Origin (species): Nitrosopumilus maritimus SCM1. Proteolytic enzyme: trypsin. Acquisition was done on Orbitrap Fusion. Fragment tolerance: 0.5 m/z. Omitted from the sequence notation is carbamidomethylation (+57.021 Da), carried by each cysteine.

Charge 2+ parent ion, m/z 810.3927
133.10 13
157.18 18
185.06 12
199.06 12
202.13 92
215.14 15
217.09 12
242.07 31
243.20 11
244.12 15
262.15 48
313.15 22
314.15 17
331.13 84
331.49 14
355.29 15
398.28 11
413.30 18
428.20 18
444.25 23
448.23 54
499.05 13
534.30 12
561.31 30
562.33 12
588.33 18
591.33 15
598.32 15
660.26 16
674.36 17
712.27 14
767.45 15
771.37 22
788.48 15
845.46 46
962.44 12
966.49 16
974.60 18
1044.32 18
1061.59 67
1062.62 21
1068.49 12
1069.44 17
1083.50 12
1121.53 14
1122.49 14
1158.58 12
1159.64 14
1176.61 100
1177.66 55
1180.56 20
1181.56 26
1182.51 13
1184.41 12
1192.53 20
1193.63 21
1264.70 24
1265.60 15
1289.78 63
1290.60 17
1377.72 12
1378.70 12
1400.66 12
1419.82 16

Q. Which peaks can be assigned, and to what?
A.
185.06: b2-NH3
202.13: b2
244.12: y2-H2O
262.15: y2
313.15: b3-H2O
331.13: b3
444.25: b4
448.23: y4
561.31: y5
562.33: y5 isotope
674.36: y6
788.48: y7
845.46: y8
974.60: y9
1061.59: y10
1062.62: y10 isotope
1158.58: y11-H2O
1176.61: y11
1177.66: y11 isotope
1289.78: y12
1290.60: y12 isotope

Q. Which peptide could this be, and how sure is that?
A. NSEIDSEGNLLSVDK
P(correct): 99%

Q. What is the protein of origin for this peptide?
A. Phosphopantetheine adenylyltransferase (coaD, A9A4T6), residues 144 to 158.

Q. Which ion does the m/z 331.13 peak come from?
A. m/z 331.13 = b3; the first 3 residues (NSE), charge 1+.

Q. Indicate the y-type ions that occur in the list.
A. y2, y4, y5, y6, y7, y8, y9, y10, y11 and y12.

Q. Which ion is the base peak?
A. Ion: y11. m/z: 1176.61. Corresponds to the last 11 residues (DSEGNLLSVDK), charge 1+.